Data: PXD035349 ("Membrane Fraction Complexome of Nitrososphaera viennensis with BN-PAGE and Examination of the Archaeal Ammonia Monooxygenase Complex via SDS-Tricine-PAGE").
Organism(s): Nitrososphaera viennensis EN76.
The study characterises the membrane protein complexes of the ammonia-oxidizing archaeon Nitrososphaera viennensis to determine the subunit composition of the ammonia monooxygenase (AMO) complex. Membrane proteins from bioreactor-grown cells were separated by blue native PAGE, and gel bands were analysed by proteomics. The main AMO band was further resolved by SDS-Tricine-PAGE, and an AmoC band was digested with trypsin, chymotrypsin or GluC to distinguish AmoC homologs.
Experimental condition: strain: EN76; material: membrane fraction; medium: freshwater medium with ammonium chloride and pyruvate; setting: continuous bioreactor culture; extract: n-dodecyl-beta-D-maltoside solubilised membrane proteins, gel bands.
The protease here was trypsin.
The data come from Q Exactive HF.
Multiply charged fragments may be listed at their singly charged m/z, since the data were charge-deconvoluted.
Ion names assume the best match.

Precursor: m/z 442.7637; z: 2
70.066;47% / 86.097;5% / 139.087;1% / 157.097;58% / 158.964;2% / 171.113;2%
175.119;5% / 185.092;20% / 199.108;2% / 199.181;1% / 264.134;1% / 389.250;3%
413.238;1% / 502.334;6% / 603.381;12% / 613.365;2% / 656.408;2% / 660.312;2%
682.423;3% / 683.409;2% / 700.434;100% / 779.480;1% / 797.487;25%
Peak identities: 700.434 (y6), 157.097 (a2), 70.066 (imm(P)), 797.487 (y7), 185.092 (b2), 603.381 (y5), 502.334 (y4), 175.119 (y1), 86.097 (imm(L/I)), 682.423 (y6-18), 389.250 (y3), 683.409 (y6-17), 199.108 (PT internal), 171.113 (PT-28 internal), 264.134 (b3-18), 779.480 (y7-18), 413.238 (PTLT internal)
Match: SPPTLTIR
P(correct): 99%
Theoretical neutral mass: 883.5127 Da
Mass error: +0.1 ppm
Backbone bonds with an ion: 6 of 7
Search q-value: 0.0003
From protein: Uncharacterized protein (NVIE_014240, A0A060HGA7)
Organism: Nitrososphaera viennensis
Observed mass: 883.513 Da
Order not fixed by the main ion series: T6-I7